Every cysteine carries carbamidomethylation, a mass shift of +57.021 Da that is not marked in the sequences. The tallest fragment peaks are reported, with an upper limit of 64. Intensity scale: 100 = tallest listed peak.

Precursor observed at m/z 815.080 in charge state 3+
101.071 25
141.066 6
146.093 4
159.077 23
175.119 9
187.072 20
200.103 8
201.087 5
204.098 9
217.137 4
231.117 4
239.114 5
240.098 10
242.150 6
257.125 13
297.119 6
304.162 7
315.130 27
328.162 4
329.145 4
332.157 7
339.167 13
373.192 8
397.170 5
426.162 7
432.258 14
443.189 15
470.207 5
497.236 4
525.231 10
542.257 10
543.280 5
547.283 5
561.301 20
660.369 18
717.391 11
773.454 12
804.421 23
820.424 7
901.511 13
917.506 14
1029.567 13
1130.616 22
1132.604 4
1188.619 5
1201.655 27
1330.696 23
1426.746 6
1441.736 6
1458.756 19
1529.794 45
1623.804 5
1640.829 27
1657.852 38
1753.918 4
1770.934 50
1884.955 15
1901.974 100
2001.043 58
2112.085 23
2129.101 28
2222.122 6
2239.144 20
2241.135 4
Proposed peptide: N[+0.9840]AQQVMLQAQEATQQLVEKER (75%); NAQ[+0.9840]QVMLQAQEATQQLVEKER (10%)
What each peak is for the first candidate: {"y16": 1901.974, "y17": 2001.043, "y15": 1770.934, "y13": 1529.794, "y14": 1657.852, "y18": 2129.101, "y10": 1201.655, "b3": 315.130, "y14-NH3": 1640.829, "Imm-Q": 101.071, "y11": 1330.696, "y18-NH3": 2112.085, "a2": 159.077, "y9": 1130.616, "y4": 561.301, "y19-H2O": 2239.144, "b2": 187.072, "y12": 1458.756, "y5": 660.369, "b4": 443.189, "y16-NH3": 1884.955, "y3": 432.258, "y8": 1029.567, "y7": 901.511, "internal QQ": 257.125, "y6": 773.454, "b5-NH3": 525.231, "b5": 542.257, "y1": 175.119, "internal MLQ": 373.192, "internal AQ": 200.103, "b4-NH3": 426.162, "y2": 304.162, "y14-H2O(2+)": 820.424, "y12-NH3": 1441.736, "internal LQ": 242.150, "b3-H2O": 297.119, "internal EA": 201.087, "y15-NH3": 1753.918, "internal VM": 231.117, "internal AQQ": 328.162, "internal AQE": 329.145}

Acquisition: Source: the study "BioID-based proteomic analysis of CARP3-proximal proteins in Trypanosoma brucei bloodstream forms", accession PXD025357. Taxon: Trypanosoma brucei. Recorded for this sample: material: cells; time: bloodstream form. Protease: trypsin. Source instrument: Q Exactive. Fragment m/z values are singly charged equivalents where a charge could be assigned, and as recorded otherwise.